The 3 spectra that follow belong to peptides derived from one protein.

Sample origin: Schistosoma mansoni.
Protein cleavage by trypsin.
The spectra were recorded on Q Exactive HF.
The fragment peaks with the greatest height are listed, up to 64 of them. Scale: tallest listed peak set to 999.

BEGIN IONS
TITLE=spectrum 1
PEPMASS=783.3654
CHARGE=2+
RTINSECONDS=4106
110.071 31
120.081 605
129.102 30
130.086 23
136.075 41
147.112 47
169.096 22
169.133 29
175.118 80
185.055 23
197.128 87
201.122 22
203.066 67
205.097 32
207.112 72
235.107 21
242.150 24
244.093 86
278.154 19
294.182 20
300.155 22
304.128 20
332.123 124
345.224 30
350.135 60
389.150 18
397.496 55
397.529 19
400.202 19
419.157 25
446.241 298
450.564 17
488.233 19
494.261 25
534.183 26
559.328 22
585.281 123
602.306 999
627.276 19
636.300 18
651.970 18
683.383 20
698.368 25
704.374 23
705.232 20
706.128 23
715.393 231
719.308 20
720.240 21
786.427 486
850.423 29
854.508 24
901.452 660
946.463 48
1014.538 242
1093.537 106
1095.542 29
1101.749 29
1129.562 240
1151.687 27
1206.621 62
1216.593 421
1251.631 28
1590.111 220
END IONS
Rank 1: DSFSDLDALPC(+57.02)GLR (confidence 99%)
Ion assignments: 175.118 (y_1), 345.224 (y_3), 602.306 (y_5), 715.393 (y_6), 786.427 (y_7), 901.452 (y_8), 1014.538 (y_9), 1129.562 (y_10), 1216.593 (y_11), 203.066 (b_2), 350.135 (b_3), 488.233 (y_4-NH3), 585.281 (y_5-NH3), 698.368 (y_6-NH3), 185.055 (b_2-H2O), 332.123 (b_3-H2O), 419.157 (b_4-H2O), 534.183 (b_5-H2O), 207.112 (SF-CO internal), 235.107 (SF internal), 300.155 (LDA internal), 120.081 (immonium F)

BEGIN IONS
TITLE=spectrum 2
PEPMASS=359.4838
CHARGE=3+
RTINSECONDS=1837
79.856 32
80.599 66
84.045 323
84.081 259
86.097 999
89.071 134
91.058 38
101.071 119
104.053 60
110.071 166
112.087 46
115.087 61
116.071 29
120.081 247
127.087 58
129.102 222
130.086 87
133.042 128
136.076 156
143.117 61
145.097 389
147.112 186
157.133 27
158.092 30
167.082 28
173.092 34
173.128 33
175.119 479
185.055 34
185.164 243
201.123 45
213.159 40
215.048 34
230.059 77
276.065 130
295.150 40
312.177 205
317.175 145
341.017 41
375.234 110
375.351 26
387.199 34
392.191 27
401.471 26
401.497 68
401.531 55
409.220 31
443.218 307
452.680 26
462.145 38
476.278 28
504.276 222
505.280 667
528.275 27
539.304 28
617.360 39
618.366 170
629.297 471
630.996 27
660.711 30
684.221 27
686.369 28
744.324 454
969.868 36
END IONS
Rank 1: TAC(+57.02)DWMHR (confidence 99%)
Ion assignments: 175.119 (y_1), 312.177 (y_2), 443.218 (y_3), 629.297 (y_4), 744.324 (y_5), 452.680 (y_6^2), 173.092 (b_2), 158.092 (y_1-NH3), 295.150 (y_2-NH3), 145.097 (a_2), 462.145 (C(+57.02)DW internal), 104.053 (immonium M), 110.071 (immonium H), 112.087 (immonium R-NH3), 133.042 (immonium C(cam))

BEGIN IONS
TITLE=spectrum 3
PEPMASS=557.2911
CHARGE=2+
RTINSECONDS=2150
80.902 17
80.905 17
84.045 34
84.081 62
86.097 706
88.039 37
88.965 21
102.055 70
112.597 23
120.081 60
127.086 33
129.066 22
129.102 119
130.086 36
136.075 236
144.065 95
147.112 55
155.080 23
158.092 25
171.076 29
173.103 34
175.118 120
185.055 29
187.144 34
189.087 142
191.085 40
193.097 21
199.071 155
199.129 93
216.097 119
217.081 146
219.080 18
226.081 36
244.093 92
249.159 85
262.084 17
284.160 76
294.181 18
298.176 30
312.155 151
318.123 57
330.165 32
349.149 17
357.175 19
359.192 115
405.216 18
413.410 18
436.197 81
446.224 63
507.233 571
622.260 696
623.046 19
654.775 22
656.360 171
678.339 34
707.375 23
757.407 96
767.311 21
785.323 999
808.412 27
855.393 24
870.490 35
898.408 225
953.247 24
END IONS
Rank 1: NEITPLSPDK (confidence 99%)
Ion assignments: 147.112 (y_1), 359.192 (y_3), 446.224 (y_4), 656.360 (y_6), 757.407 (y_7), 870.490 (y_8), 244.093 (b_2), 357.175 (b_3), 129.102 (y_1-H2O), 130.086 (y_1-NH3), 226.081 (b_2-H2O), 216.097 (a_2), 298.176 (PLS internal), 84.045 (immonium E-H2O), 84.081 (immonium K-NH3), 86.097 (immonium L/I), 88.039 (immonium D), 102.055 (immonium E)
Probably co-isolated: DTLYDATC(+57.02)R, charge 2, m/z 557.74; its peaks: 175.118 (y_1), 217.081 (b_2), 330.165 (b_3), 436.197 (y_3), 507.233 (y_4), 622.260 (y_5), 785.323 (y_6), 898.408 (y_7)

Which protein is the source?
Putative cytosolic purine 5-nucleotidase (A0A3Q0KP95).

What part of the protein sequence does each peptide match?
TACDWMHR (193-200), DSFSDLDALPCGLR (485-498), NEITPLSPDK (503-512).

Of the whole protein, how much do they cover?
The peptides cover 32 of the 546 residues, i.e. 6%.